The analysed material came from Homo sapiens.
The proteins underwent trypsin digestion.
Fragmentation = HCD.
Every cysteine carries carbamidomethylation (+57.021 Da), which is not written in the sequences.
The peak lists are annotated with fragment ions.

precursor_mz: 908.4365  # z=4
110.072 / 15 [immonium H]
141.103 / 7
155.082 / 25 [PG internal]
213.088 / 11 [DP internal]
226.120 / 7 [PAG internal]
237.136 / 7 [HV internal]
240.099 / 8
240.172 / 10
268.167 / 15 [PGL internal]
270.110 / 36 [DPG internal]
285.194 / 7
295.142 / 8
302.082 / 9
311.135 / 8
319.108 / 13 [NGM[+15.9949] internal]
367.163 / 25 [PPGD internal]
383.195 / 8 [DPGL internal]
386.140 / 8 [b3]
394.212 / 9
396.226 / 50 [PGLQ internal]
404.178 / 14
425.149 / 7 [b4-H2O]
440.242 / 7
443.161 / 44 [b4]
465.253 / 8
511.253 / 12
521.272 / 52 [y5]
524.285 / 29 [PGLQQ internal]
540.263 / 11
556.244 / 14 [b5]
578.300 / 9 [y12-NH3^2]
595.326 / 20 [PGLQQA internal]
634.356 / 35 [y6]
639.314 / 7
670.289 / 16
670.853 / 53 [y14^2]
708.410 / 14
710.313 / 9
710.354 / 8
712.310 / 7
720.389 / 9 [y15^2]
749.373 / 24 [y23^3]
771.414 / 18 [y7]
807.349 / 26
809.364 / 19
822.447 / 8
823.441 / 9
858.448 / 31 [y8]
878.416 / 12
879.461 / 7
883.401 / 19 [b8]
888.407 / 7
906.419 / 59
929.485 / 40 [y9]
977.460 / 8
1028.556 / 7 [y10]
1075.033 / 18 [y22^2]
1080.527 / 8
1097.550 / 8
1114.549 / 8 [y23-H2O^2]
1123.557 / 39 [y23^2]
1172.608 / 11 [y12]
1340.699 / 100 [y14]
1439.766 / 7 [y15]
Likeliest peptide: [+42.0106]-MDPGLQQALNGM[+15.9949]APPGDTAMHVPAGSVASHLGTTSR [good]
Chemical formula: C151H244N46O52S3; Theoretical neutral mass: 3629.7025 Da; Precursor mass error: +4.0 ppm; Backbone bonds with an ion: 15 of 35; Protein's organism: Homo sapiens; Neutral mass: 3629.717 Da; Order not fixed by the main ion series: M1-P3, Q6-A8, L9-A13, P15-H21, P23-A24, G25-S26, G32-R36